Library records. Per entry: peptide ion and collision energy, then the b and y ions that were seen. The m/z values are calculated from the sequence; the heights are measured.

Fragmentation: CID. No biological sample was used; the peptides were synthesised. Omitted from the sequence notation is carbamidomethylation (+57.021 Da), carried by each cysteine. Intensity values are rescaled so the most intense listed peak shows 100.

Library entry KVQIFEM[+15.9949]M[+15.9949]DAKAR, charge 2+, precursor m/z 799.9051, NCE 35
356.229 <4> = b(3)
373.216 <9> = b(6)^2
445.288 <26> = y(4)
469.313 <13> = b(4)
560.315 <4> = y(5)
577.765 <4> = b(9)^2
613.283 <9> = b(10)^2
616.382 <9> = b(5)
677.331 <17> = b(11)^2
686.323 <17> = y(11)^2
735.858 <100> = y(12)^2
745.424 <17> = b(6)
854.386 <13> = y(7)
983.428 <13> = y(8)
1130.497 <17> = y(9)
1154.522 <13> = b(9)
1225.559 <9> = b(10)
1243.581 <4> = y(10)

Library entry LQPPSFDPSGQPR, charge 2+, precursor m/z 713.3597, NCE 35
242.150 <1> = b(2)
592.788 <100> = y(11)^2
641.337 <2> = y(6)
1184.569 <9> = y(11)

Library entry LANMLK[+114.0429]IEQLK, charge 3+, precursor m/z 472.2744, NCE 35
147.113 <3> = y(1)
185.128 <13> = b(2)
260.197 <5> = y(2)
299.171 <6> = b(3)
315.695 <9> = y(5)^2
388.255 <10> = y(3)
393.221 <12> = b(6)^2
430.212 <12> = b(4)
436.764 <60> = y(6)^2
449.763 <4> = b(7)^2
493.306 <19> = y(7)^2
514.284 <2> = b(8)^2
517.298 <43> = y(4)
543.296 <23> = b(5)
558.826 <13> = y(8)^2
578.313 <4> = b(9)^2
615.847 <100> = y(9)^2
630.382 <67> = y(5)
634.855 <3> = b(10)^2
651.366 <50> = y(10)^2
785.434 <9> = b(6)
872.520 <5> = y(6)
898.518 <1> = b(7)
985.604 <2> = y(7)

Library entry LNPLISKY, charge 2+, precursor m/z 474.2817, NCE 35
182.081 <14> = y(1)
228.134 <33> = b(2)
310.176 <2> = y(2)
312.192 <2> = y(5)^2
325.187 <1> = b(3)
360.718 <43> = y(6)^2
383.745 <9> = b(7)^2
397.208 <8> = y(3)
417.740 <2> = y(7)^2
438.271 <4> = b(4)
510.292 <5> = y(4)
551.355 <8> = b(5)
623.376 <2> = y(5)
638.387 <3> = b(6)
720.429 <100> = y(6)
766.482 <20> = b(7)
834.472 <1> = y(7)

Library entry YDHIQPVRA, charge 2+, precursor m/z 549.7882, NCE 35
246.156 <4> = y(2)
279.098 <3> = b(2)
342.214 <1> = y(6)^2
345.224 <3> = y(3)
410.743 <100> = y(7)^2
416.156 <41> = b(3)
427.214 <3> = b(7)^2
442.277 <89> = y(4)
468.257 <17> = y(8)^2
505.264 <86> = b(8)^2
529.241 <38> = b(4)
570.336 <87> = y(5)
657.299 <43> = b(5)
683.420 <33> = y(6)
820.479 <9> = y(7)
853.420 <10> = b(7)

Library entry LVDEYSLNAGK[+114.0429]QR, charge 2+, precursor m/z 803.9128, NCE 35
303.178 <13> = y(2)
328.187 <6> = b(3)
394.212 <4> = y(6)^2
450.754 <2> = y(7)^2
457.229 <17> = b(4)
494.270 <1> = y(8)^2
545.315 <24> = y(3)
575.802 <8> = y(9)^2
602.337 <78> = y(4)
620.293 <16> = b(5)
640.323 <16> = y(10)^2
652.828 <2> = b(11)^2
673.374 <62> = y(5)
697.837 <50> = y(11)^2
707.325 <8> = b(6)
716.857 <10> = b(12)^2
747.371 <14> = y(12)^2
787.417 <100> = y(6)
820.409 <9> = b(7)
900.501 <34> = y(7)
934.452 <9> = b(8)
987.533 <86> = y(8)
1005.489 <20> = b(9)
1062.510 <3> = b(10)
1150.596 <22> = y(9)
1279.639 <8> = y(10)
1304.648 <9> = b(11)
1394.666 <9> = y(11)
1432.707 <11> = b(12)

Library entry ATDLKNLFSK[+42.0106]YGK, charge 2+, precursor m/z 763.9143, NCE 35
288.119 <11> = b(3)
367.198 <12> = y(3)
401.203 <8> = b(4)
529.298 <3> = b(5)
537.303 <10> = y(4)
563.816 <11> = y(9)^2
620.358 <50> = y(10)^2
624.335 <30> = y(5)
643.341 <8> = b(6)
677.872 <19> = y(11)^2
690.862 <2> = b(12)^2
728.396 <8> = y(12)^2
756.425 <10> = b(7)
771.404 <26> = y(6)
884.488 <26> = y(7)
903.493 <12> = b(8)
990.525 <5> = b(9)
998.531 <100> = y(8)
1126.625 <29> = y(9)
1160.631 <10> = b(10)
1239.710 <3> = y(10)
1323.694 <11> = b(11)
1354.737 <4> = y(11)
1380.716 <5> = b(12)

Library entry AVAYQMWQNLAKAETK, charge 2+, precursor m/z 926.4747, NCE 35
377.203 <15> = y(3)
405.213 <4> = b(4)
448.240 <31> = y(4)
501.783 <4> = y(9)^2
533.272 <7> = b(5)
576.335 <24> = y(5)
594.822 <3> = y(10)^2
647.372 <32> = y(6)
660.342 <6> = y(11)^2
664.312 <14> = b(6)
702.858 <6> = b(12)^2
724.372 <12> = y(12)^2
738.377 <6> = b(13)^2
760.456 <19> = y(7)
802.898 <3> = b(14)^2
805.903 <77> = y(13)^2
841.422 <100> = y(14)^2
850.392 <15> = b(7)
853.422 <17> = b(15)^2
874.499 <51> = y(8)
890.956 <10> = y(15)^2
978.450 <12> = b(8)
1002.558 <34> = y(9)
1092.493 <11> = b(9)
1188.637 <87> = y(10)
1205.577 <26> = b(10)
1276.614 <26> = b(11)
1319.678 <64> = y(11)
1404.709 <5> = b(12)
1447.736 <24> = y(12)
1475.746 <23> = b(13)
1604.789 <45> = b(14)
1610.800 <6> = y(13)
1681.837 <3> = y(14)
1705.837 <5> = b(15)

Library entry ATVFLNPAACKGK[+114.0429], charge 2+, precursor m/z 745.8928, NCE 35
261.156 <8> = y(1)
272.160 <3> = b(3)
318.177 <8> = y(2)
374.692 <5> = y(6)^2
419.229 <6> = b(4)
423.219 <3> = y(7)^2
446.272 <10> = y(3)
480.240 <3> = y(8)^2
532.313 <9> = b(5)
536.782 <3> = y(9)^2
587.308 <1> = b(11)^2
606.303 <14> = y(4)
610.316 <21> = y(10)^2
615.819 <4> = b(12)^2
646.356 <25> = b(6)
659.850 <20> = y(11)^2
677.340 <15> = y(5)
710.374 <9> = y(12)^2
814.446 <4> = b(8)
845.430 <100> = y(7)
885.483 <6> = b(9)
959.473 <53> = y(8)
1045.514 <3> = b(10)
1072.557 <13> = y(9)
1173.609 <3> = b(11)
1219.625 <4> = y(10)
1230.630 <5> = b(12)

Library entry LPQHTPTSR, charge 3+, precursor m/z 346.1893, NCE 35
175.119 <4> = y(1)
211.144 <6> = b(2)
230.629 <11> = y(4)^2
262.151 <4> = y(2)
281.153 <6> = y(5)^2
289.158 <17> = b(5)^2
337.685 <4> = b(6)^2
339.203 <4> = b(3)
363.199 <4> = y(3)
388.208 <13> = b(7)^2
413.712 <8> = y(7)^2
460.251 <15> = y(4)
462.238 <100> = y(8)^2
476.262 <4> = b(4)
577.309 <2> = b(5)

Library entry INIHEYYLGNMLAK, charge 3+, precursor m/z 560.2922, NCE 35
218.150 <2> = y(2)
228.134 <2> = b(2)
317.173 <3> = y(6)^2
331.234 <2> = y(3)
373.715 <17> = y(7)^2
455.247 <6> = y(8)^2
462.274 <3> = y(4)
467.227 <20> = b(7)^2
478.277 <1> = b(4)
523.769 <30> = b(8)^2
552.280 <6> = b(9)^2
576.317 <8> = y(5)
607.320 <1> = b(5)
609.301 <2> = b(10)^2
633.339 <100> = y(6)
669.829 <3> = y(11)^2
674.821 <4> = b(11)^2
726.371 <18> = y(12)^2
731.363 <5> = b(12)^2
746.423 <32> = y(7)
766.882 <7> = b(13)^2
770.383 <6> = b(6)
783.393 <9> = y(13)^2
909.486 <5> = y(8)
933.446 <47> = b(7)
1046.531 <2> = b(8)

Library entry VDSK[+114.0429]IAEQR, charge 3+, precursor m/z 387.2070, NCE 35
175.119 <6> = y(1)
215.103 <25> = b(2)
216.614 <6> = y(3)^2
252.132 <43> = y(4)^2
272.640 <8> = b(4)^2
302.135 <3> = b(3)
303.178 <34> = y(2)
308.674 <19> = y(5)^2
329.182 <47> = b(5)^2
364.701 <37> = b(6)^2
429.222 <7> = b(7)^2
429.743 <9> = y(6)^2
432.220 <87> = y(3)
473.259 <99> = y(7)^2
493.251 <4> = b(8)^2
503.257 <100> = y(4)
530.773 <49> = y(8)^2
544.273 <14> = b(4)
616.341 <12> = y(5)
657.357 <17> = b(5)
728.394 <2> = b(6)

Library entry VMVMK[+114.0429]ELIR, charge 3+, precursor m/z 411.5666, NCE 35
175.119 <5> = y(1)
201.147 <2> = y(3)^2
231.116 <21> = b(2)
288.203 <20> = y(2)
330.185 <9> = b(3)
352.185 <4> = b(5)^2
386.737 <18> = y(5)^2
401.287 <15> = y(3)
452.258 <13> = y(6)^2
461.225 <5> = b(4)
473.248 <9> = b(7)^2
501.792 <100> = y(7)^2
530.330 <12> = y(4)
567.312 <19> = y(8)^2
772.468 <2> = y(5)

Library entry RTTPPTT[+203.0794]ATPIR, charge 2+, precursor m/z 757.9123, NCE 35
258.156 <3> = b(2)
288.203 <2> = y(2)
327.682 <1> = b(6)^2
359.204 <16> = b(3)
385.256 <19> = y(3)
456.257 <3> = b(4)
481.761 <2> = y(7)^2
486.303 <9> = y(4)
515.264 <2> = b(8)^2
530.288 <2> = y(8)^2
553.309 <7> = b(5)
557.341 <11> = y(5)
578.814 <7> = y(9)^2
614.314 <3> = b(10)^2
629.338 <6> = y(10)^2
654.357 <4> = b(6)
670.856 <7> = b(11)^2
679.862 <2> = y(11)^2
958.484 <4> = b(7)
962.515 <3> = y(7)
1029.521 <8> = b(8)
1059.568 <10> = y(8)
1130.569 <26> = b(9)
1156.621 <100> = y(9)
1227.622 <2> = b(10)
1257.668 <31> = y(10)
1340.706 <99> = b(11)
1358.716 <76> = y(11)